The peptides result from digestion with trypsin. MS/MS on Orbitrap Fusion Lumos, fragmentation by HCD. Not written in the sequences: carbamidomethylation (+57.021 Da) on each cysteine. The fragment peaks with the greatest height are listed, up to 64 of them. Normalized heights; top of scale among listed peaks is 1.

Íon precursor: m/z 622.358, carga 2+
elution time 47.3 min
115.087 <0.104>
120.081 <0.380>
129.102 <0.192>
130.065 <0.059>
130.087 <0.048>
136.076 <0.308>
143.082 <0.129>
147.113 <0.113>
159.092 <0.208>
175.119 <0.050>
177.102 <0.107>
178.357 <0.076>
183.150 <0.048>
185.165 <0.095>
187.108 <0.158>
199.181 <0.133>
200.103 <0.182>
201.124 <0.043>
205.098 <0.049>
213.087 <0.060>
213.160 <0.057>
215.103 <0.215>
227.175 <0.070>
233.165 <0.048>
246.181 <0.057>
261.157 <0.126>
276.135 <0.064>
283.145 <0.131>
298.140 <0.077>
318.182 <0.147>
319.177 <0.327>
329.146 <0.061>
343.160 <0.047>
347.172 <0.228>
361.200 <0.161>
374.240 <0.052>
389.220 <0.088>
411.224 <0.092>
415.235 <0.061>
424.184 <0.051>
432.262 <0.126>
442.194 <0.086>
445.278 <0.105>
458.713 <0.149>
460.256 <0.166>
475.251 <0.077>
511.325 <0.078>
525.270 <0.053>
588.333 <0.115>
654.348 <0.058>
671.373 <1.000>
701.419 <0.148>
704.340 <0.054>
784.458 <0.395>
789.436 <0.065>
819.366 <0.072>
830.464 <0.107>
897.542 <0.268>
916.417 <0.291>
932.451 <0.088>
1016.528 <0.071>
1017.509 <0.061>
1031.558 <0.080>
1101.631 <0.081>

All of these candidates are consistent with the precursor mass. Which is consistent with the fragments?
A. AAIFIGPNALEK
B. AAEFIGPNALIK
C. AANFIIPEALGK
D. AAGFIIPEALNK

The answer is AAGFIIPEALNK, option D.

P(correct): 99%
Labelled peaks: 115.087 (a2) | 120.081 (Imm-F) | 129.102 (y1-H2O) | 130.087 (y1-NH3) | 143.082 (b2) | 147.113 (y1) | 177.102 (internal GF-CO) | 199.181 (internal II-CO) | 200.103 (b3) | 205.098 (internal GF) | 227.175 (internal II) | 261.157 (y2) | 276.135 (internal AGF) | 298.140 (internal PEA) | 318.182 (internal GFI) | 319.177 (a4) | 347.172 (b4) | 374.240 (y3) | 389.220 (internal AGFI) | 411.224 (internal IPEA) | 432.262 (a5) | 445.278 (y4) | 460.256 (b5) | 525.270 (internal PEALN) | 654.348 (y6-NH3) | 671.373 (y6) | 784.458 (y7) | 897.542 (y8) | 1101.631 (y10)